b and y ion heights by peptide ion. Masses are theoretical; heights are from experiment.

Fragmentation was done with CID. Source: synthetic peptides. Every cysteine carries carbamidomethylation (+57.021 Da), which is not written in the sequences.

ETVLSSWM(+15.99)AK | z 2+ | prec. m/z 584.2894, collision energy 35
productMz:725.329 ab:100 label:y6
productMz:638.297 ab:45 label:y5
productMz:838.413 ab:32 label:y7
productMz:551.265 ab:18 label:y4
productMz:937.481 ab:12 label:y8
productMz:443.250 ab:9 label:b4
productMz:365.185 ab:8 label:y3
productMz:330.166 ab:8 label:b3
productMz:419.710 ab:7 label:y7++
productMz:469.244 ab:6 label:y8++
productMz:1021.466 ab:6 label:b9
productMz:530.282 ab:5 label:b5
productMz:218.150 ab:3 label:y2
productMz:1038.529 ab:2 label:y9
productMz:617.314 ab:2 label:b6
productMz:950.429 ab:2 label:b8
productMz:231.098 ab:2 label:b2
productMz:803.393 ab:2 label:b7
productMz:363.168 ab:1 label:y6++

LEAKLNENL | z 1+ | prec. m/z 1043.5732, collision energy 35
productMz:801.446 ab:100 label:y7
productMz:798.436 ab:66 label:b7
productMz:912.479 ab:43 label:b8
productMz:555.350 ab:41 label:b5
productMz:730.409 ab:35 label:y6
productMz:669.393 ab:24 label:b6
productMz:930.489 ab:15 label:y8
productMz:442.266 ab:13 label:b4
productMz:602.314 ab:5 label:y5
productMz:314.171 ab:3 label:b3
productMz:489.230 ab:1 label:y4
productMz:375.187 ab:1 label:y3

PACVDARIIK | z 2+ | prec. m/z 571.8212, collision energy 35
productMz:487.776 ab:100 label:y8++
productMz:600.419 ab:89 label:y5
productMz:442.226 ab:88 label:b8++
productMz:715.446 ab:71 label:y6
productMz:543.223 ab:69 label:b5
productMz:996.530 ab:68 label:b9
productMz:523.295 ab:52 label:y9++
productMz:974.545 ab:52 label:y8
productMz:814.515 ab:50 label:y7
productMz:883.445 ab:43 label:b8
productMz:329.128 ab:43 label:b3
productMz:498.768 ab:34 label:b9++
productMz:385.684 ab:28 label:b7++
productMz:428.196 ab:24 label:b4
productMz:1045.582 ab:14 label:y9
productMz:770.361 ab:14 label:b7
productMz:529.382 ab:14 label:y4
productMz:260.197 ab:12 label:y2
productMz:169.097 ab:7 label:b2
productMz:373.281 ab:6 label:y3
productMz:358.227 ab:3 label:y6++
productMz:614.260 ab:2 label:b6
productMz:300.713 ab:1 label:y5++

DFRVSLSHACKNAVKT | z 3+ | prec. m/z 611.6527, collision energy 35
productMz:793.399 ab:100 label:b14++
productMz:743.865 ab:13 label:b13++
productMz:805.420 ab:8 label:b7
productMz:471.743 ab:7 label:b8++
productMz:507.262 ab:7 label:b9++
productMz:514.769 ab:7 label:y9++
productMz:891.472 ab:6 label:y8
productMz:587.277 ab:6 label:b10++
productMz:942.479 ab:5 label:b8
productMz:248.160 ab:5 label:y2
productMz:820.435 ab:5 label:y7
productMz:718.388 ab:5 label:b6
productMz:651.325 ab:4 label:b11++
productMz:446.239 ab:4 label:y8++
productMz:708.346 ab:4 label:b12++
productMz:1013.516 ab:3 label:b9
productMz:857.446 ab:3 label:b15++
productMz:785.928 ab:3 label:y14++
productMz:532.309 ab:2 label:y5
productMz:518.272 ab:2 label:b4
productMz:660.404 ab:2 label:y6
productMz:419.204 ab:2 label:b3
productMz:658.343 ab:1 label:y12++
productMz:347.229 ab:1 label:y3
productMz:707.877 ab:1 label:y13++
productMz:605.304 ab:1 label:b5
productMz:1173.547 ab:1 label:b10
productMz:859.462 ab:1 label:y15++
productMz:403.214 ab:1 label:b7++
productMz:418.266 ab:1 label:y4
productMz:410.721 ab:1 label:y7++
productMz:1028.531 ab:1 label:y9
productMz:263.103 ab:1 label:b2
productMz:303.156 ab:1 label:b5++
productMz:210.106 ab:1 label:b3++
productMz:1301.642 ab:1 label:b11
productMz:1115.563 ab:1 label:y10
productMz:1228.647 ab:1 label:y11
productMz:1415.685 ab:1 label:b12

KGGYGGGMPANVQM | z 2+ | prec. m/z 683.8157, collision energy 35
productMz:708.313 ab:100 label:b8
productMz:609.290 ab:87 label:b13++
productMz:1089.515 ab:77 label:b12
productMz:659.318 ab:60 label:y6
productMz:545.261 ab:48 label:b12++
productMz:990.446 ab:22 label:b11
productMz:278.117 ab:17 label:y2
productMz:876.403 ab:15 label:b10
productMz:495.727 ab:9 label:b11++
productMz:562.265 ab:5 label:y5
productMz:961.423 ab:5 label:y10
productMz:377.185 ab:4 label:y3
productMz:491.228 ab:3 label:y4
productMz:577.273 ab:3 label:b7
productMz:904.402 ab:3 label:y9
productMz:463.230 ab:3 label:b5
productMz:406.208 ab:3 label:b4
productMz:1217.573 ab:2 label:b13
productMz:520.251 ab:2 label:b6
productMz:805.366 ab:2 label:b9
productMz:790.359 ab:2 label:y7
productMz:243.145 ab:2 label:b3
productMz:847.380 ab:1 label:y8
productMz:438.705 ab:1 label:b10++
productMz:1181.508 ab:1 label:y12
productMz:1124.486 ab:1 label:y11
productMz:403.187 ab:1 label:b9++

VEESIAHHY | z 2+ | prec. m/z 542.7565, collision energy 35
productMz:856.395 ab:100 label:y7
productMz:527.236 ab:75 label:y4
productMz:727.352 ab:61 label:y6
productMz:229.118 ab:55 label:b2
productMz:428.701 ab:45 label:y7++
productMz:452.220 ab:31 label:b8++
productMz:493.222 ab:31 label:y8++
productMz:640.320 ab:25 label:y5
productMz:456.199 ab:25 label:y3
productMz:319.140 ab:25 label:y2
productMz:903.432 ab:15 label:b8
productMz:358.161 ab:15 label:b3
productMz:445.193 ab:11 label:b4
productMz:766.373 ab:10 label:b7
productMz:985.437 ab:9 label:y8
productMz:182.081 ab:8 label:y1
productMz:558.277 ab:4 label:b5
productMz:364.180 ab:3 label:y6++
productMz:629.314 ab:3 label:b6
productMz:264.122 ab:1 label:y4++
productMz:320.664 ab:1 label:y5++

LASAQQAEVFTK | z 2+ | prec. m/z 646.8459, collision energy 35
productMz:822.436 ab:100 label:y7
productMz:694.377 ab:96 label:y6
productMz:395.229 ab:80 label:y3
productMz:1108.563 ab:78 label:y10
productMz:950.494 ab:77 label:y8
productMz:554.785 ab:72 label:y10++
productMz:623.340 ab:57 label:y5
productMz:494.297 ab:54 label:y4
productMz:898.463 ab:44 label:b9
productMz:590.304 ab:36 label:y11++
productMz:475.751 ab:34 label:y8++
productMz:1021.531 ab:32 label:y9
productMz:599.315 ab:27 label:b6
productMz:1045.531 ab:23 label:b10
productMz:799.394 ab:23 label:b8
productMz:471.256 ab:22 label:b5
productMz:248.160 ab:18 label:y2
productMz:670.352 ab:12 label:b7
productMz:511.269 ab:11 label:y9++
productMz:272.160 ab:11 label:b3
productMz:1146.579 ab:11 label:b11
productMz:343.198 ab:9 label:b4
productMz:1179.600 ab:5 label:y11
productMz:185.128 ab:4 label:b2

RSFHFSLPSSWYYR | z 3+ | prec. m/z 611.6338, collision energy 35
productMz:958.442 ab:100 label:y7
productMz:479.725 ab:57 label:y7++
productMz:381.688 ab:53 label:b6++
productMz:875.452 ab:45 label:b7
productMz:438.230 ab:38 label:b7++
productMz:528.268 ab:24 label:b4
productMz:338.172 ab:21 label:b5++
productMz:338.182 ab:21 label:y2
productMz:861.389 ab:11 label:y6
productMz:774.357 ab:11 label:y5
productMz:687.325 ab:9 label:y4
productMz:762.368 ab:8 label:b6
productMz:536.267 ab:8 label:y8++
productMz:264.638 ab:8 label:b4++
productMz:501.246 ab:6 label:y3
productMz:530.272 ab:6 label:b9++
productMz:573.788 ab:5 label:b10++
productMz:486.756 ab:5 label:b8++
productMz:1071.526 ab:5 label:y8
productMz:1158.558 ab:5 label:y9
productMz:653.317 ab:4 label:y10++
productMz:431.198 ab:4 label:y6++
productMz:748.359 ab:3 label:b12++
productMz:579.783 ab:3 label:y9++
productMz:391.209 ab:3 label:b3
productMz:675.336 ab:3 label:b5
productMz:829.891 ab:1 label:b13++
productMz:666.828 ab:1 label:b11++
productMz:795.380 ab:1 label:y12++
productMz:1305.626 ab:1 label:y10
productMz:344.166 ab:1 label:y4++
productMz:244.140 ab:1 label:b2
productMz:1059.537 ab:1 label:b9
productMz:1146.569 ab:1 label:b10
productMz:175.119 ab:1 label:y1
productMz:387.682 ab:1 label:y5++

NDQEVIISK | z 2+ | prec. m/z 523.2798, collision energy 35
productMz:816.483 ab:100 label:y7
productMz:460.313 ab:79 label:y4
productMz:688.424 ab:77 label:y6
productMz:347.229 ab:74 label:y3
productMz:234.145 ab:54 label:y2
productMz:559.381 ab:49 label:y5
productMz:812.415 ab:46 label:b7
productMz:699.331 ab:40 label:b6
productMz:586.247 ab:37 label:b5
productMz:230.077 ab:31 label:b2
productMz:466.258 ab:31 label:y8++
productMz:487.178 ab:28 label:b4
productMz:358.136 ab:22 label:b3
productMz:408.745 ab:14 label:y7++
productMz:899.447 ab:11 label:b8
productMz:931.509 ab:7 label:y8
productMz:280.194 ab:1 label:y5++
productMz:147.113 ab:1 label:y1

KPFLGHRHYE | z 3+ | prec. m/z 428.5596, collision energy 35
productMz:578.288 ab:100 label:y9++
productMz:418.748 ab:20 label:b7++
productMz:340.698 ab:16 label:b6++
productMz:568.809 ab:13 label:b9++
productMz:487.278 ab:8 label:b8++
productMz:529.762 ab:8 label:y8++
productMz:148.060 ab:6 label:y1
productMz:311.124 ab:5 label:y2
productMz:456.228 ab:4 label:y7++
productMz:448.183 ab:3 label:y3
productMz:543.329 ab:2 label:b5
productMz:486.307 ab:2 label:b4
productMz:604.284 ab:2 label:y4
productMz:226.155 ab:1 label:b2
productMz:224.595 ab:1 label:y3++
productMz:272.168 ab:1 label:b5++
productMz:680.388 ab:1 label:b6
productMz:798.364 ab:1 label:y6
productMz:187.115 ab:1 label:b3++
productMz:741.343 ab:1 label:y5
productMz:911.448 ab:1 label:y7
productMz:836.489 ab:1 label:b7
productMz:1058.517 ab:1 label:y8

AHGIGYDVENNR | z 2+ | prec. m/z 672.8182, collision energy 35
productMz:1136.533 ab:100 label:y10
productMz:966.428 ab:66 label:y8
productMz:637.300 ab:32 label:y11++
productMz:631.316 ab:25 label:y5
productMz:209.103 ab:25 label:b2
productMz:1079.512 ab:16 label:y9
productMz:379.209 ab:15 label:b4
productMz:266.125 ab:15 label:b3
productMz:746.343 ab:15 label:y6
productMz:599.294 ab:15 label:b6
productMz:714.321 ab:14 label:b7
productMz:909.406 ab:14 label:y7
productMz:532.247 ab:10 label:y4
productMz:813.389 ab:9 label:b8
productMz:436.230 ab:8 label:b5
productMz:403.205 ab:7 label:y3
productMz:942.432 ab:7 label:b9
productMz:1170.517 ab:4 label:b11
productMz:568.770 ab:2 label:y10++
productMz:455.207 ab:2 label:y7++
productMz:1056.474 ab:2 label:b10
productMz:540.259 ab:1 label:y9++
productMz:289.162 ab:1 label:y2
productMz:585.762 ab:1 label:b11++
productMz:471.719 ab:1 label:b9++
productMz:300.150 ab:1 label:b6++
productMz:407.198 ab:1 label:b8++
productMz:1273.592 ab:1 label:y11

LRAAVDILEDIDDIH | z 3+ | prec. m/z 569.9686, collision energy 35
productMz:727.326 ab:100 label:y6
productMz:499.215 ab:95 label:y4
productMz:548.803 ab:90 label:b10++
productMz:605.346 ab:87 label:b11++
productMz:426.769 ab:81 label:b8++
productMz:856.368 ab:79 label:y7
productMz:739.446 ab:73 label:b7
productMz:491.290 ab:72 label:b9++
productMz:662.859 ab:41 label:b12++
productMz:612.299 ab:40 label:y5
productMz:485.230 ab:35 label:y8++
productMz:852.530 ab:31 label:b8
productMz:428.688 ab:26 label:y7++
productMz:370.227 ab:24 label:b7++
productMz:384.188 ab:18 label:y3
productMz:776.914 ab:18 label:b14++
productMz:626.362 ab:15 label:b6
productMz:720.372 ab:15 label:b13++
productMz:1096.600 ab:9 label:b10
productMz:269.161 ab:9 label:y2
productMz:969.452 ab:8 label:y8
productMz:511.335 ab:6 label:b5
productMz:684.338 ab:5 label:y12++
productMz:306.653 ab:4 label:y5++
productMz:541.772 ab:4 label:y9++
productMz:981.573 ab:3 label:b9
productMz:364.167 ab:2 label:y6++
productMz:270.192 ab:2 label:b2
productMz:599.285 ab:1 label:y10++
productMz:313.685 ab:1 label:b6++
productMz:412.267 ab:1 label:b4
productMz:341.230 ab:1 label:b3
productMz:648.820 ab:1 label:y11++
productMz:797.907 ab:1 label:y14++
productMz:719.857 ab:1 label:y13++
productMz:256.171 ab:1 label:b5++
productMz:1082.536 ab:1 label:y9
productMz:1439.738 ab:1 label:b13
productMz:171.118 ab:1 label:b3++
productMz:206.637 ab:1 label:b4++

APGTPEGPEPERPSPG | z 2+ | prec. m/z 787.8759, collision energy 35
productMz:1248.585 ab:100 label:y12
productMz:624.796 ab:67 label:y12++
productMz:1022.490 ab:59 label:y10
productMz:739.373 ab:58 label:y7
productMz:752.357 ab:46 label:y15++
productMz:965.469 ab:34 label:y9
productMz:701.833 ab:23 label:b14++
productMz:836.378 ab:20 label:b9
productMz:327.166 ab:17 label:b4
productMz:675.320 ab:15 label:y13++
productMz:1218.575 ab:14 label:b12
productMz:513.278 ab:14 label:y5
productMz:703.831 ab:10 label:y14++
productMz:553.262 ab:10 label:b6
productMz:610.283 ab:9 label:b7
productMz:1406.655 ab:8 label:y14
productMz:1062.474 ab:7 label:b11
productMz:1151.533 ab:7 label:y11
productMz:357.177 ab:6 label:y4
productMz:511.749 ab:5 label:y10++
productMz:1402.660 ab:3 label:b14
productMz:868.416 ab:3 label:y8
productMz:642.321 ab:2 label:y6
productMz:658.318 ab:2 label:b13++
productMz:1349.633 ab:2 label:y13
productMz:483.238 ab:2 label:y9++
productMz:424.219 ab:2 label:b5
productMz:750.360 ab:2 label:b15++
productMz:576.270 ab:1 label:y11++
productMz:707.336 ab:1 label:b8
productMz:226.119 ab:1 label:b3
productMz:260.124 ab:1 label:y3
productMz:933.431 ab:1 label:b10
productMz:1315.628 ab:1 label:b13
productMz:1503.707 ab:1 label:y15